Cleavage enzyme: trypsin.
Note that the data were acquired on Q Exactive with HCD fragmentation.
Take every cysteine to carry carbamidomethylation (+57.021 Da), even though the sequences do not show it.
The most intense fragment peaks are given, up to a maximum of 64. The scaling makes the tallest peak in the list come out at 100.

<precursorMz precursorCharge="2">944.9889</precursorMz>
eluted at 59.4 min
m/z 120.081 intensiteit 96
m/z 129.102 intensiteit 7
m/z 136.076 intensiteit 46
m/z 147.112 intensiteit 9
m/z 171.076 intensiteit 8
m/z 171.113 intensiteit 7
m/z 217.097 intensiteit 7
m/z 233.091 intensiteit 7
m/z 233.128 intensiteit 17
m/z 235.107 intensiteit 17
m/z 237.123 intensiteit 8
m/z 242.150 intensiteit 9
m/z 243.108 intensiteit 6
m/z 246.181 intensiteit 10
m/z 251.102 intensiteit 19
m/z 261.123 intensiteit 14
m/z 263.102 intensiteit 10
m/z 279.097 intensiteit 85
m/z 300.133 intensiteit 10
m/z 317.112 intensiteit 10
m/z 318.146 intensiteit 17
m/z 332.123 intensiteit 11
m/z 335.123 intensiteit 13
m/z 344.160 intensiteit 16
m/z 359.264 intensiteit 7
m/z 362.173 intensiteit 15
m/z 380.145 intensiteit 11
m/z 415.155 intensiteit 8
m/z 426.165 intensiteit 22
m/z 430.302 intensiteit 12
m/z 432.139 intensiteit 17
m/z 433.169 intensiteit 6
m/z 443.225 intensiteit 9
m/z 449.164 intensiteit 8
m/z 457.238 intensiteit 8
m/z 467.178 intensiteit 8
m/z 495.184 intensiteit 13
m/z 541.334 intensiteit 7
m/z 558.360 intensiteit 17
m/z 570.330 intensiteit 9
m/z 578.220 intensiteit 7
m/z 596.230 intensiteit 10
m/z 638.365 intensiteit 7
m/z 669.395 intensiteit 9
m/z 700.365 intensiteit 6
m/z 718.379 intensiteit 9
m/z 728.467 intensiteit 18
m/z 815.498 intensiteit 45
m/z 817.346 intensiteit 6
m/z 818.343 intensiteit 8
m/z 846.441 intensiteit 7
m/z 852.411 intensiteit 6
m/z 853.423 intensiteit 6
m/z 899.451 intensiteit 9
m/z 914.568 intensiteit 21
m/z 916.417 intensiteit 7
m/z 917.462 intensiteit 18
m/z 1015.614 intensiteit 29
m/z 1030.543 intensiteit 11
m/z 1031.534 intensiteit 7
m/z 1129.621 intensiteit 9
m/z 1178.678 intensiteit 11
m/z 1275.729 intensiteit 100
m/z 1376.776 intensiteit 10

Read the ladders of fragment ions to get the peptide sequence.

Given a precursor m/z of 944.9889 and a charge of 2+, the neutral mass equals 1887.963 Da.

Stepping through the y ions from the C-terminus, beginning from water plus a proton (19.018):
y1 147.112: +128.094 = K
y2 246.181: +99.069 = V
y3 359.264: +113.083 = L/I
y4 430.302: +71.038 = A
y5 558.360: +128.058 = Q
y7 728.467: +170.107 = a gap that may be A + V, or G + L/I (this step gives no order)
y8 815.498: +87.031 = S
y9 914.568: +99.070 = V
y10 1015.614: +101.046 = T
y11 1178.678: +163.064 = Y
y12 1275.729: +97.051 = P
y13 1376.776: +101.047 = T
Going from the last y ion to the whole peptide (MH+): 512.19 = residues left unassigned

b fragments, read from the N-terminus, starting with one proton (1.007):
b2 279.097: +278.090 = a gap that may be D + Y, or F + M, or M + M(+15.99) (this step gives no order)
b3 426.165: +147.068 = F

From b 426.165, y 1376.776 and the neutral mass: 87.04 = S

Putting the steps together: <278.090>FSTPYTVS<170.107>QALVK. This is not a full sequence. Each L may be isoleucine.

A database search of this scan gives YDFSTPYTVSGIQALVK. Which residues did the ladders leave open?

YD weighs 278.090, for the gap of 278.090.
GI weighs 170.106, for the gap of 170.107.
Total: 1887.962 Da calculated, 1887.963 Da from the precursor.

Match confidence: very strong
Peak assignments:
* 120.081 = imm(F)
* 129.102 = y1-H2O
* 136.076 = imm(Y)
* 147.112 = y1
* 171.113 = internal GI
* 217.097 = internal FS-H2O
* 233.128 = internal PY-CO
* 235.107 = internal FS
* 242.150 = internal IQ
* 246.181 = y2
* 251.102 = a2
* 261.123 = internal PY
* 263.102 = internal DF
* 279.097 = b2
* 344.160 = internal TPY-H2O
* 359.264 = y3
* 362.173 = internal TPY
* 426.165 = b3
* 430.302 = y4
* 495.184 = b4-H2O
* 541.334 = y5-NH3
* 558.360 = y5
* 596.230 = b5-H2O
* 638.365 = y12(2+)
* 728.467 = y7
* 815.498 = y8
* 914.568 = y9
* 1015.614 = y10
* 1178.678 = y11
* 1275.729 = y12
* 1376.776 = y13